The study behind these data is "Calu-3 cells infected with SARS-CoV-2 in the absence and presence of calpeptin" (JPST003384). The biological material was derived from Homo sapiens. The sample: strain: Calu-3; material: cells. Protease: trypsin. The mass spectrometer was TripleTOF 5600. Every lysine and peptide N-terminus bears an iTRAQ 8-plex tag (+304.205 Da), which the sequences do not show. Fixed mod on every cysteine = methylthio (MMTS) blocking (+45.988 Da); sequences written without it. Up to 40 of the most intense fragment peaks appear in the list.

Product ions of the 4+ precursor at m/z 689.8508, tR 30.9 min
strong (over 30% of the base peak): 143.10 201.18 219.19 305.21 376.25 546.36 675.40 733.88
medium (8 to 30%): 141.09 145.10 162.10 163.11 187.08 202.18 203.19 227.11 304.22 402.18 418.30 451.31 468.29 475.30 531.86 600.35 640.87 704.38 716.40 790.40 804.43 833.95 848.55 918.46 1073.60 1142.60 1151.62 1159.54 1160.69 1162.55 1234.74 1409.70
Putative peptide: AVAEEDNGSIGEETDSSPGRK
ID confidence: 99%
Modifications: only the fixed ones
Elemental formula: C99[13C]14H186N32[15N]2O45
Monoisotopic mass: 2755.3722 Da
Mass error: +0.7 ppm
Matched intensity: 37%
Source protein: Stromal interaction molecule 1 (STIM1, Q13586)
Location: 652-672
Species: Homo sapiens
Matched peaks:
cleaved tag	305.21
b(1)	376.25
y(1)	451.31
y(6)^2	468.29
b(3)	546.36
b(4)	675.40
y(11)^2	733.88
y(12)^2	790.40
b(5)	804.43
y(8)	1151.62
b(9)-18	1159.54
y(10)	1409.70